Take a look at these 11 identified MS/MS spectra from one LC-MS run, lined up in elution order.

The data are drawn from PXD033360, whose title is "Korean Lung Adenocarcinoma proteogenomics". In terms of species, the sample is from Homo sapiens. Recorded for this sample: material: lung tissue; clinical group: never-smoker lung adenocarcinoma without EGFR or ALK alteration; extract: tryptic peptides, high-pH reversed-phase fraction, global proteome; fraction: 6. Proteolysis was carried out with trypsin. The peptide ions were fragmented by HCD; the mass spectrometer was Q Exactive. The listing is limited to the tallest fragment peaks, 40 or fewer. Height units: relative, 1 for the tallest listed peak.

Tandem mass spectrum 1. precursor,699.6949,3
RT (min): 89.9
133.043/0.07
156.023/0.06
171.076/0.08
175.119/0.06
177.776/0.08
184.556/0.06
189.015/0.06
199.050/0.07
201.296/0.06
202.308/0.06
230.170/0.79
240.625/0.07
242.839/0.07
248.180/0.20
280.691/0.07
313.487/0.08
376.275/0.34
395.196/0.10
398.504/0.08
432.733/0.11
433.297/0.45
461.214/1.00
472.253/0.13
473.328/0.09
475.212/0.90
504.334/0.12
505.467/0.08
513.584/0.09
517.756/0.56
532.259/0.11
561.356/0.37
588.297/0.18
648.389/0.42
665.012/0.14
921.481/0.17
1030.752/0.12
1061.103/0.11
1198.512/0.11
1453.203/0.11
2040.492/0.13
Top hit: [TMT6plex]-RDQC[Carbamidomethyl]C[Carbamidomethyl]IISGESGAGK[TMT6plex] at M+1
Reliability: firm
Intensity explained: 49%
Order not fixed by the main ion series: R1-C4, S8-E10
Fragment assignments:
133.043/0.07 "imm C(cam)"
156.023/0.06 "?"
171.076/0.08 "?"
175.119/0.06 "?"
177.776/0.08 "?"
184.556/0.06 "?"
189.015/0.06 "?"
199.050/0.07 "?"
201.296/0.06 "?"
202.308/0.06 "?"
230.170/0.79 "whole tag"
240.625/0.07 "?"
242.839/0.07 "?"
248.180/0.20 "?"
280.691/0.07 "?"
313.487/0.08 "?"
376.275/0.34 "y1"
395.196/0.10 "b4(2+)"
398.504/0.08 "?"
432.733/0.11 "?"
433.297/0.45 "y2"
461.214/1.00 "?"
472.253/0.13 "?"
473.328/0.09 "?"
475.212/0.90 "b5(2+)"
504.334/0.12 "y3"
505.467/0.08 "?"
513.584/0.09 "?"
517.756/0.56 "?"
532.259/0.11 "?"
561.356/0.37 "y4"
588.297/0.18 "b7(2+)"
648.389/0.42 "y5"
665.012/0.14 "?"
921.481/0.17 "y8"
1030.752/0.12 "?"
1061.103/0.11 "?"
1198.512/0.11 "?"
1453.203/0.11 "?"
2040.492/0.13 "?"

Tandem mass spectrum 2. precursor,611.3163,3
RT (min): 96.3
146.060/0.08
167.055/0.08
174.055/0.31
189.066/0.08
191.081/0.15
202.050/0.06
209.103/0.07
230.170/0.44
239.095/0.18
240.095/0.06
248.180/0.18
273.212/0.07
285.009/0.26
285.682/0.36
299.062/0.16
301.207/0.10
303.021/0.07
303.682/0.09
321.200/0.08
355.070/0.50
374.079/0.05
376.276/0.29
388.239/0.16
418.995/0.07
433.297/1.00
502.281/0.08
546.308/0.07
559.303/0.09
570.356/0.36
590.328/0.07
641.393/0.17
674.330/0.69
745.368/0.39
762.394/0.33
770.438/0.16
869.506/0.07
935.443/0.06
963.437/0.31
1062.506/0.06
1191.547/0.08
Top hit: [TMT6plex]-ASNGDAW[Dioxidation]VEAHGK[TMT6plex]
Reliability: good
Intensity explained: 64%
Protein's organism: Homo sapiens
Order not fixed by the main ion series: none
Fragment assignments:
146.060/0.08 "?"
167.055/0.08 "?"
174.055/0.31 "?"
189.066/0.08 "?"
191.081/0.15 "?"
202.050/0.06 "?"
209.103/0.07 "int. AH"
230.170/0.44 "whole tag"
239.095/0.18 "?"
240.095/0.06 "?"
248.180/0.18 "?"
273.212/0.07 "a1"
285.009/0.26 "?"
285.682/0.36 "y3(2+)"
299.062/0.16 "?"
301.207/0.10 "b1"
303.021/0.07 "?"
303.682/0.09 "?"
321.200/0.08 "y4(2+)"
355.070/0.50 "?"
374.079/0.05 "?"
376.276/0.29 "y1"
388.239/0.16 "b2"
418.995/0.07 "?"
433.297/1.00 "y2"
502.281/0.08 "b3"
546.308/0.07 "?"
559.303/0.09 "b4"
570.356/0.36 "y3"
590.328/0.07 "?"
641.393/0.17 "y4"
674.330/0.69 "b5"
745.368/0.39 "b6"
762.394/0.33 "?"
770.438/0.16 "y5"
869.506/0.07 "y6"
935.443/0.06 "a7"
963.437/0.31 "b7"
1062.506/0.06 "b8"
1191.547/0.08 "b9"

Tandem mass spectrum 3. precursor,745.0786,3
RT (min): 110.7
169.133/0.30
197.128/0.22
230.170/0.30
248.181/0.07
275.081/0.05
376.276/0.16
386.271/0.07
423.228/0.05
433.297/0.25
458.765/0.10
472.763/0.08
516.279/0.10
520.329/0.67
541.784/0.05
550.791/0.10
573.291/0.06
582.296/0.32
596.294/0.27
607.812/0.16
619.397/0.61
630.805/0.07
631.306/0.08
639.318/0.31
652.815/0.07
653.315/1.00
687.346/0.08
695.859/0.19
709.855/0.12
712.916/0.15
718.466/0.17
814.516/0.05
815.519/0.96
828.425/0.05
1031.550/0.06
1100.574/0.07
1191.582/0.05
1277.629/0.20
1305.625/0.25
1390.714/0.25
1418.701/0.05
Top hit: [TMT6plex]-RTPC[Carbamidomethyl]TVSC[Carbamidomethyl]NIPVVSGK[TMT6plex]
Reliability: firm
Intensity explained: 77%
Protein's organism: Homo sapiens
Order not fixed by the main ion series: T2-T5
Fragment assignments:
169.133/0.30 "int. PV-28"
197.128/0.22 "int. PV"
230.170/0.30 "whole tag"
248.181/0.07 "?"
275.081/0.05 "int. C[Carbamidomethyl]N"
376.276/0.16 "y1"
386.271/0.07 "b1"
423.228/0.05 "b5(2+)"
433.297/0.25 "y2"
458.765/0.10 "?"
472.763/0.08 "b6(2+)"
516.279/0.10 "b7(2+)"
520.329/0.67 "y3"
541.784/0.05 "?"
550.791/0.10 "?"
573.291/0.06 "?"
582.296/0.32 "?"
596.294/0.27 "b8(2+)"
607.812/0.16 "?"
619.397/0.61 "y4"
630.805/0.07 "?"
631.306/0.08 "?"
639.318/0.31 "?"
652.815/0.07 "?"
653.315/1.00 "b9(2+)"
687.346/0.08 "?"
695.859/0.19 "?"
709.855/0.12 "b10(2+)"
712.916/0.15 "?"
718.466/0.17 "y5"
814.516/0.05 "?"
815.519/0.96 "y6"
828.425/0.05 "b5-17"
1031.550/0.06 "b7"
1100.574/0.07 "?"
1191.582/0.05 "b8"
1277.629/0.20 "a9"
1305.625/0.25 "b9"
1390.714/0.25 "a10"
1418.701/0.05 "b10"

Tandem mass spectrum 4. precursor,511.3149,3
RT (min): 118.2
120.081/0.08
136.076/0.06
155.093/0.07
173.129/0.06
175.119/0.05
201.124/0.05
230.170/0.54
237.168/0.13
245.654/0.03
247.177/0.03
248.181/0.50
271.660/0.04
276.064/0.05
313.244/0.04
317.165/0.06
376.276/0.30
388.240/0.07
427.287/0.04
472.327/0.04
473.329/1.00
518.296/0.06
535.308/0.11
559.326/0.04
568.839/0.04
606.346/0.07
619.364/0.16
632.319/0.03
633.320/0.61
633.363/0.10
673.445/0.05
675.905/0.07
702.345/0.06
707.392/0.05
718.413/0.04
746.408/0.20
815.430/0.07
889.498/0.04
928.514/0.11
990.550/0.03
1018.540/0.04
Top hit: K[TMT6plex]C[Carbamidomethyl]DLISIPK[TMT6plex]
Reliability: good
Intensity explained: 62%
Protein's organism: Homo sapiens
Order not fixed by the main ion series: K1-C2, S6-I7
Fragment assignments:
120.081/0.08 "?"
136.076/0.06 "?"
155.093/0.07 "?"
173.129/0.06 "int. IS-28"
175.119/0.05 "?"
201.124/0.05 "int. IS"
230.170/0.54 "whole tag"
237.168/0.13 "y2(2+)"
245.654/0.03 "?"
247.177/0.03 "?"
248.181/0.50 "?"
271.660/0.04 "?"
276.064/0.05 "int. C[Carbamidomethyl]D"
313.244/0.04 "?"
317.165/0.06 "b3(2+)"
376.276/0.30 "y1"
388.240/0.07 "?"
427.287/0.04 "?"
472.327/0.04 "?"
473.329/1.00 "y2"
518.296/0.06 "b2"
535.308/0.11 "?"
559.326/0.04 "?"
568.839/0.04 "?"
606.346/0.07 "?"
619.364/0.16 "?"
632.319/0.03 "?"
633.320/0.61 "b3"
633.363/0.10 "?"
673.445/0.05 "y4"
675.905/0.07 "?"
702.345/0.06 "?"
707.392/0.05 "?"
718.413/0.04 "a4"
746.408/0.20 "b4"
815.430/0.07 "?"
889.498/0.04 "?"
928.514/0.11 "b6-18"
990.550/0.03 "?"
1018.540/0.04 "?"

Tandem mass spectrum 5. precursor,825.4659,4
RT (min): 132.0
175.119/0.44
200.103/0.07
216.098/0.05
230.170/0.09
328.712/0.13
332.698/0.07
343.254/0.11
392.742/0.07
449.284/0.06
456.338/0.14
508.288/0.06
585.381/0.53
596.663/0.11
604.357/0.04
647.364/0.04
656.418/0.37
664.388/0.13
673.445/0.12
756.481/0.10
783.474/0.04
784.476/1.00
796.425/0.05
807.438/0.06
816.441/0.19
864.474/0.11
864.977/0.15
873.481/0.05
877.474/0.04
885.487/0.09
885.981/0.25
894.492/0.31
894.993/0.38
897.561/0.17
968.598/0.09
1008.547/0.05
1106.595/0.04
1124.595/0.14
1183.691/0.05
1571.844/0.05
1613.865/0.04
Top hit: [TMT6plex]-LLEAQIATGGVIDPVHSHRVPVDVAYRR at M+1
Reliability: good
Intensity explained: 78%
Order not fixed by the main ion series: T8-G10, I12-D13, P14-V15, H16-D23, V24-R27
Fragment assignments:
175.119/0.44 "y1"
200.103/0.07 "int. AQ"
216.098/0.05 "int. TGG"
230.170/0.09 "whole tag"
328.712/0.13 "?"
332.698/0.07 "y5(2+)"
343.254/0.11 "b1"
392.742/0.07 "?"
449.284/0.06 "?"
456.338/0.14 "b2"
508.288/0.06 "?"
585.381/0.53 "b3"
596.663/0.11 "y15(3+)"
604.357/0.04 "?"
647.364/0.04 "y5-17"
656.418/0.37 "b4"
664.388/0.13 "y5"
673.445/0.12 "?"
756.481/0.10 "a5"
783.474/0.04 "?"
784.476/1.00 "b5"
796.425/0.05 "y13(2+)"
807.438/0.06 "?"
816.441/0.19 "?"
864.474/0.11 "?"
864.977/0.15 "?"
873.481/0.05 "?"
877.474/0.04 "?"
885.487/0.09 "y15-18(2+)"
885.981/0.25 "y15-17(2+)"
894.492/0.31 "y15(2+)"
894.993/0.38 "y15(2+) iso1"
897.561/0.17 "b6"
968.598/0.09 "b7"
1008.547/0.05 "y17(2+)"
1106.595/0.04 "y20-17(2+)"
1124.595/0.14 "?"
1183.691/0.05 "b10"
1571.844/0.05 "?"
1613.865/0.04 "?"

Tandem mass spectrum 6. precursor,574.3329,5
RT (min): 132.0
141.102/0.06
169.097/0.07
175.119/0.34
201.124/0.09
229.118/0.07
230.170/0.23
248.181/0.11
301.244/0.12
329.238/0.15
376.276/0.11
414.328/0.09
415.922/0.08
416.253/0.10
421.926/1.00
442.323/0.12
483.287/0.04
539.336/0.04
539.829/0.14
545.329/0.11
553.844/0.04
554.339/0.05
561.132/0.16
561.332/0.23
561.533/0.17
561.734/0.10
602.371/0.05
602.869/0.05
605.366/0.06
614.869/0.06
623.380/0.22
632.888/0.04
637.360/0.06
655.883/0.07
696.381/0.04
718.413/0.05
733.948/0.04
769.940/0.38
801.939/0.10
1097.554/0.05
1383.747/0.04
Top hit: [TMT6plex]-VIM[Oxidation]ATNRIETLDPALIRPGRIDR at M+2
Reliability: good
Intensity explained: 72%
Protein's organism: Homo sapiens
Order not fixed by the main ion series: M3-E9, T10-D12, P13-R17, P18-D22
Fragment assignments:
141.102/0.06 "int. PA-28"
169.097/0.07 "int. PA"
175.119/0.34 "y1"
201.124/0.09 "int. LD-28"
229.118/0.07 "int. LD"
230.170/0.23 "whole tag"
248.181/0.11 "?"
301.244/0.12 "a1"
329.238/0.15 "b1"
376.276/0.11 "?"
414.328/0.09 "a2"
415.922/0.08 "?"
416.253/0.10 "?"
421.926/1.00 "y11(3+)"
442.323/0.12 "b2"
483.287/0.04 "y8-17(2+)"
539.336/0.04 "y9-18(2+)"
539.829/0.14 "y9-17(2+)"
545.329/0.11 "?"
553.844/0.04 "?"
554.339/0.05 "?"
561.132/0.16 "parent-64(5+)"
561.332/0.23 "parent-64(5+) iso1"
561.533/0.17 "parent-64(5+) iso2"
561.734/0.10 "parent-64(5+) iso3"
602.371/0.05 "?"
602.869/0.05 "?"
605.366/0.06 "?"
614.869/0.06 "?"
623.380/0.22 "y11-18(2+)"
632.888/0.04 "?"
637.360/0.06 "b9(2+)"
655.883/0.07 "?"
696.381/0.04 "y6-17"
718.413/0.05 "b17(3+)"
733.948/0.04 "?"
769.940/0.38 "?"
801.939/0.10 "b12(2+)"
1097.554/0.05 "?"
1383.747/0.04 "?"

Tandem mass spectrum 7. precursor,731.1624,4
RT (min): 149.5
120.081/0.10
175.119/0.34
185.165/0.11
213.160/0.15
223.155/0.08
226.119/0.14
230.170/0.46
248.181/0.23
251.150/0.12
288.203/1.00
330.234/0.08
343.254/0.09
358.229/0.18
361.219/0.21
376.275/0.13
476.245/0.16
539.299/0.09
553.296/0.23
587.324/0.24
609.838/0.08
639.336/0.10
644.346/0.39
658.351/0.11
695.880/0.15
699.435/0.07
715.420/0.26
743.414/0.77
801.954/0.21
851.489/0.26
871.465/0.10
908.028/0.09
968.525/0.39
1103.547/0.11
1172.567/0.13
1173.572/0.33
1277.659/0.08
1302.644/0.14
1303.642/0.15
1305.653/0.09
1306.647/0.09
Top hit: [TMT6plex]-IEDGVPQHLVLVLGGK[TMT6plex]SQDDVSR at M+2
Reliability: firm
Intensity explained: 62%
Protein's organism: Homo sapiens
Order not fixed by the main ion series: E2-D3, P6-Q7, L11-V12, G14-D19, V21-S22
Fragment assignments:
120.081/0.10 "?"
175.119/0.34 "y1"
185.165/0.11 "int. LV-28"
213.160/0.15 "int. LV"
223.155/0.08 "int. HL-28"
226.119/0.14 "int. PQ"
230.170/0.46 "whole tag"
248.181/0.23 "?"
251.150/0.12 "int. HL"
288.203/1.00 "?"
330.234/0.08 "?"
343.254/0.09 "b1"
358.229/0.18 "?"
361.219/0.21 "y3"
376.275/0.13 "?"
476.245/0.16 "y4"
539.299/0.09 "?"
553.296/0.23 "b8(2+)"
587.324/0.24 "b3"
609.838/0.08 "b9(2+)"
639.336/0.10 "y10(2+)"
644.346/0.39 "b4"
658.351/0.11 "?"
695.880/0.15 "y11(2+)"
699.435/0.07 "?"
715.420/0.26 "a5"
743.414/0.77 "b5"
801.954/0.21 "y13(2+)"
851.489/0.26 "y14(2+)"
871.465/0.10 "?"
908.028/0.09 "y15(2+)"
968.525/0.39 "b7"
1103.547/0.11 "?"
1172.567/0.13 "?"
1173.572/0.33 "?"
1277.659/0.08 "y10"
1302.644/0.14 "?"
1303.642/0.15 "?"
1305.653/0.09 "?"
1306.647/0.09 "?"

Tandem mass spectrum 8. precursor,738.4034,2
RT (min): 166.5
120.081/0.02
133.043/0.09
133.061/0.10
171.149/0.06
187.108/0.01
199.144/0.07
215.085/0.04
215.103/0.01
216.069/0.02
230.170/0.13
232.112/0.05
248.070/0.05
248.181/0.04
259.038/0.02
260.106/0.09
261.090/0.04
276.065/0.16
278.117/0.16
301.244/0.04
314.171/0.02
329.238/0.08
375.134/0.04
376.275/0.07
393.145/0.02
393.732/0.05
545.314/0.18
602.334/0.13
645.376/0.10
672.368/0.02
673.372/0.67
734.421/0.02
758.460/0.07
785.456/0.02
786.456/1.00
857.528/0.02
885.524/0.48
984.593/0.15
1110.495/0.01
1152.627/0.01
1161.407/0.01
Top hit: [TMT6plex]-VTDGALVVVDC[Carbamidomethyl]V
Reliability: firm
Intensity explained: 87%
Protein's organism: Homo sapiens
Order not fixed by the main ion series: T2-D3, C11-V12
Fragment assignments:
120.081/0.02 "?"
133.043/0.09 "imm C(cam)"
133.061/0.10 "?"
171.149/0.06 "int. VV-28"
187.108/0.01 "int. VD-28"
199.144/0.07 "int. VV"
215.085/0.04 "?"
215.103/0.01 "int. VD"
216.069/0.02 "?"
230.170/0.13 "whole tag"
232.112/0.05 "?"
248.070/0.05 "int. DC[Carbamidomethyl]-28"
248.181/0.04 "?"
259.038/0.02 "?"
260.106/0.09 "y2-18"
261.090/0.04 "?"
276.065/0.16 "int. DC[Carbamidomethyl]"
278.117/0.16 "y2"
301.244/0.04 "a1"
314.171/0.02 "int. VVD"
329.238/0.08 "b1"
375.134/0.04 "y3-18"
376.275/0.07 "?"
393.145/0.02 "y3"
393.732/0.05 "?"
545.314/0.18 "b3"
602.334/0.13 "b4"
645.376/0.10 "a5"
672.368/0.02 "?"
673.372/0.67 "b5"
734.421/0.02 "?"
758.460/0.07 "a6"
785.456/0.02 "?"
786.456/1.00 "b6"
857.528/0.02 "a7"
885.524/0.48 "b7"
984.593/0.15 "b8"
1110.495/0.01 "?"
1152.627/0.01 "?"
1161.407/0.01 "?"

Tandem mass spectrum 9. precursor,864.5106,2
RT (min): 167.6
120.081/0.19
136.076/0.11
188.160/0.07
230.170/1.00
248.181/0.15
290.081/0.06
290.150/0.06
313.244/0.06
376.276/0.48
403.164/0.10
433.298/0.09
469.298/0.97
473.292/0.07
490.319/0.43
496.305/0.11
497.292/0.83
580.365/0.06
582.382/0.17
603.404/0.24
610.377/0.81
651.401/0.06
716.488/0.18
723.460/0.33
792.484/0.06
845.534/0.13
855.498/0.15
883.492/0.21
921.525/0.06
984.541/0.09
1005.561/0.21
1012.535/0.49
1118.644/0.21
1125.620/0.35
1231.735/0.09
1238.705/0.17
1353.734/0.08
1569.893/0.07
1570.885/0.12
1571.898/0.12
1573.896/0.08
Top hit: [TMT6plex]-D[Dehydrated]GIILC[Carbamidomethyl]ELINK[TMT6plex]
Reliability: good
Intensity explained: 83%
Protein's organism: Homo sapiens
Order not fixed by the main ion series: D1-I3
Fragment assignments:
120.081/0.19 "?"
136.076/0.11 "?"
188.160/0.07 "?"
230.170/1.00 "whole tag"
248.181/0.15 "?"
290.081/0.06 "int. C[Carbamidomethyl]E"
290.150/0.06 "?"
313.244/0.06 "?"
376.276/0.48 "y1"
403.164/0.10 "int. LC[Carbamidomethyl]E"
433.298/0.09 "?"
469.298/0.97 "a3"
473.292/0.07 "y2-17"
490.319/0.43 "y2"
496.305/0.11 "?"
497.292/0.83 "b3"
580.365/0.06 "?"
582.382/0.17 "a4"
603.404/0.24 "y3"
610.377/0.81 "b4"
651.401/0.06 "?"
716.488/0.18 "y4"
723.460/0.33 "b5"
792.484/0.06 "?"
845.534/0.13 "y5"
855.498/0.15 "parent-18(2+)"
883.492/0.21 "b6"
921.525/0.06 "?"
984.541/0.09 "a7"
1005.561/0.21 "y6"
1012.535/0.49 "b7"
1118.644/0.21 "y7"
1125.620/0.35 "b8"
1231.735/0.09 "y8"
1238.705/0.17 "b9"
1353.734/0.08 "?"
1569.893/0.07 "?"
1570.885/0.12 "?"
1571.898/0.12 "?"
1573.896/0.08 "?"

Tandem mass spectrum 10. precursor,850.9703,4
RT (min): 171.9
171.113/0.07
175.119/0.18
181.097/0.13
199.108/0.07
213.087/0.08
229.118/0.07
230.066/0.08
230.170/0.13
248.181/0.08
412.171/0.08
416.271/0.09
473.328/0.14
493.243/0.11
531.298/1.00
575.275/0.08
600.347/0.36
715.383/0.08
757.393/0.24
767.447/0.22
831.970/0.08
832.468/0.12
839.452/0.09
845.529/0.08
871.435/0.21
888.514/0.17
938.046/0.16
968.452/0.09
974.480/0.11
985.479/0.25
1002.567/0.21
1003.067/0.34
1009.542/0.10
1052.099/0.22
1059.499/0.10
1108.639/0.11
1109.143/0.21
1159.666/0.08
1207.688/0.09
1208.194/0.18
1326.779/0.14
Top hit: [TMT6plex]-SVDPENNPTLVEVLEGVVRLPETVHTAVR at M+2
Reliability: firm
Intensity explained: 75%
Protein's organism: Homo sapiens
Order not fixed by the main ion series: S1-V2, P4-E5, P8-T9, G16-L20, P21-V28
Fragment assignments:
171.113/0.07 "int. AV"
175.119/0.18 "y1"
181.097/0.13 "int. PT-18"
199.108/0.07 "int. PT"
213.087/0.08 "int. DP"
229.118/0.07 "int. VE"
230.066/0.08 "?"
230.170/0.13 "whole tag"
248.181/0.08 "?"
412.171/0.08 "?"
416.271/0.09 "b2"
473.328/0.14 "?"
493.243/0.11 "?"
531.298/1.00 "b3"
575.275/0.08 "?"
600.347/0.36 "?"
715.383/0.08 "?"
757.393/0.24 "b5"
767.447/0.22 "y14(2+)"
831.970/0.08 "y15(2+)"
832.468/0.12 "y15(2+) iso1"
839.452/0.09 "?"
845.529/0.08 "?"
871.435/0.21 "b6"
888.514/0.17 "y16(2+)"
938.046/0.16 "y17(2+)"
968.452/0.09 "b7-17"
974.480/0.11 "?"
985.479/0.25 "b7"
1002.567/0.21 "y18(2+)"
1003.067/0.34 "y18(2+) iso1"
1009.542/0.10 "y9"
1052.099/0.22 "y19(2+)"
1059.499/0.10 "?"
1108.639/0.11 "y20(2+)"
1109.143/0.21 "y20(2+) iso1"
1159.666/0.08 "?"
1207.688/0.09 "y22(2+)"
1208.194/0.18 "y22(2+) iso1"
1326.779/0.14 "?"

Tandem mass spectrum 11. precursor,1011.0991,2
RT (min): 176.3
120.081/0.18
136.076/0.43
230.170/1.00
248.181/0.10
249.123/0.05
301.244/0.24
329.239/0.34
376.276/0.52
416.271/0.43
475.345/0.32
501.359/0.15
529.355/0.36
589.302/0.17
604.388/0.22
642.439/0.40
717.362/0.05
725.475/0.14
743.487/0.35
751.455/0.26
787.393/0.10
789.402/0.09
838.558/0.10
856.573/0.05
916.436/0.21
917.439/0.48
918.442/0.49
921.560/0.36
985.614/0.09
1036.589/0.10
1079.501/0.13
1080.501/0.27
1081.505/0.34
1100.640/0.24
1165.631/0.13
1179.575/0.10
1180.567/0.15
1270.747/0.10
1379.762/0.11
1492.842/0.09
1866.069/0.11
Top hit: [TMT6plex]-VSILTIEDGIFEVK[TMT6plex]
Reliability: firm
Intensity explained: 66%
Order not fixed by the main ion series: G9-I10
Fragment assignments:
120.081/0.18 "imm F"
136.076/0.43 "?"
230.170/1.00 "whole tag"
248.181/0.10 "?"
249.123/0.05 "?"
301.244/0.24 "a1"
329.239/0.34 "b1"
376.276/0.52 "y1"
416.271/0.43 "b2"
475.345/0.32 "y2"
501.359/0.15 "a3"
529.355/0.36 "b3"
589.302/0.17 "?"
604.388/0.22 "y3"
642.439/0.40 "b4"
717.362/0.05 "?"
725.475/0.14 "b5-18"
743.487/0.35 "b5"
751.455/0.26 "y4"
787.393/0.10 "?"
789.402/0.09 "?"
838.558/0.10 "b6-18"
856.573/0.05 "b6"
916.436/0.21 "?"
917.439/0.48 "?"
918.442/0.49 "?"
921.560/0.36 "y6"
985.614/0.09 "b7"
1036.589/0.10 "y7"
1079.501/0.13 "?"
1080.501/0.27 "?"
1081.505/0.34 "?"
1100.640/0.24 "b8"
1165.631/0.13 "y8"
1179.575/0.10 "?"
1180.567/0.15 "?"
1270.747/0.10 "b10"
1379.762/0.11 "y10"
1492.842/0.09 "y11"
1866.069/0.11 "?"